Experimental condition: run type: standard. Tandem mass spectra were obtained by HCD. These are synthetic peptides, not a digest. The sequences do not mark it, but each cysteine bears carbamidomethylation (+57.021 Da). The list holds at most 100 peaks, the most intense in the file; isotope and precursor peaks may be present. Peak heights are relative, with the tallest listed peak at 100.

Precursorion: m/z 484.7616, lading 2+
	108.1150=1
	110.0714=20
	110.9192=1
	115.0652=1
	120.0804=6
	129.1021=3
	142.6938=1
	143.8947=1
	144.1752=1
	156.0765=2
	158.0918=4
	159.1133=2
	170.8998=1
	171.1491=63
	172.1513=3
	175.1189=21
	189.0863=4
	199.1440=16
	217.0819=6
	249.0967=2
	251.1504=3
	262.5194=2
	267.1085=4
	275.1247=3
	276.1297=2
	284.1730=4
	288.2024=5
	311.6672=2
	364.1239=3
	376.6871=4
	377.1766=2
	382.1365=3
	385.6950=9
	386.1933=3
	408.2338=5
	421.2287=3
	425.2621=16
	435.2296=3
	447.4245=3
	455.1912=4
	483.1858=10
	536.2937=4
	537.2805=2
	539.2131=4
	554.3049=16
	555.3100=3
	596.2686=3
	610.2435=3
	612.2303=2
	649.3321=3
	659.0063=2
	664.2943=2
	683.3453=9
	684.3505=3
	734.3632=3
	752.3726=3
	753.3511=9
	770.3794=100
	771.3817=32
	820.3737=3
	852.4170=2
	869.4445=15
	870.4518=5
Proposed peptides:
- VVSEEHLR	0.99
Chemical formula: C41H69N13O14; Calculated monoisotopic mass: 967.5087 Da; Mass error: -0.0 ppm; Precursor neutral mass: 967.509 Da
Annotation:
* 770.3794 = y6
* 171.1491 = a2
* 771.3817 = y6 iso1
* 175.1189 = y1
* 110.0714 = H immonium
* 554.3049 = y4
* 425.2621 = y3
* 199.1440 = b2
* 869.4445 = y7
* 483.1858 = int. SEEH
* 753.3511 = y6-NH3
* 385.6950 = y6²⁺
* 683.3453 = y5
* 217.0819 = int. SE
* 870.4518 = y7 iso1
* 408.2338 = y3-NH3
* 288.2024 = y2
* 189.0863 = int. SE-CO
* 267.1085 = int. EH
* 376.6871 = y6-H2O²⁺
* 536.2937 = y4-H2O
* 158.0918 = y1-NH3
* 172.1513 = a2 iso1
* 251.1504 = int. HL
* 435.2296 = y7²⁺
* 752.3726 = y6-H2O
* 555.3100 = y4 iso1
* 386.1933 = y6²⁺ iso1
* 684.3505 = y5 iso1
* 249.0967 = int. EH-H2O
* 537.2805 = y4-NH3
* 852.4170 = y7-NH3
* 377.1766 = y6-NH3²⁺